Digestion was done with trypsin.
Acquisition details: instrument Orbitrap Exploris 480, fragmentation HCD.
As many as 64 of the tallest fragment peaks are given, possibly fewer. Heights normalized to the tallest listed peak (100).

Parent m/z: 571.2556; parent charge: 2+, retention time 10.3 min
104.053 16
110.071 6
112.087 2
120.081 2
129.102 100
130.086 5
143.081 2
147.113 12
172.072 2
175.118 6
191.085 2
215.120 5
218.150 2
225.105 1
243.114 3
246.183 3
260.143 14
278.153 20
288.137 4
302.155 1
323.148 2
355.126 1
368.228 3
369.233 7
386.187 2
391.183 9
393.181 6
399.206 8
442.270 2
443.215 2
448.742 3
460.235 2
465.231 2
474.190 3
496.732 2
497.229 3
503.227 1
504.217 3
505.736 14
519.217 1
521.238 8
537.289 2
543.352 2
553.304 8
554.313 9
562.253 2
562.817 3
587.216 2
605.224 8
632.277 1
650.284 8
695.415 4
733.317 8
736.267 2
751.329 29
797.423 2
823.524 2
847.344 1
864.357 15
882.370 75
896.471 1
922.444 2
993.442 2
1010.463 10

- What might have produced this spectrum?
  MKMTEQDMK
Reliability: very strong, 99%

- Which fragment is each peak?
  129.102 = y1-H2O; 882.370 = y7; 751.329 = y6; 278.153 = y2; 104.053 = M immonium; 864.357 = b7; 260.143 = b2; 505.736 = y8²⁺; 147.113 = y1; 1010.463 = y8; 391.183 = b3; 521.238 = y4; 650.284 = y5; 733.317 = y6-H2O; 393.181 = y3; 130.086 = y1-NH3; 243.114 = b2-NH3; 504.217 = y4-NH3; 497.229 = y8-H2O²⁺ 13C; 562.253 = p-H2O²⁺; 496.732 = y8-H2O²⁺; 993.442 = y8-NH3; 503.227 = y4-H2O; 632.277 = y5-H2O

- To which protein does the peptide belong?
  Transcriptional regulator, XRE family (Amuc_1361, B2UKR2), residues 1 to 9.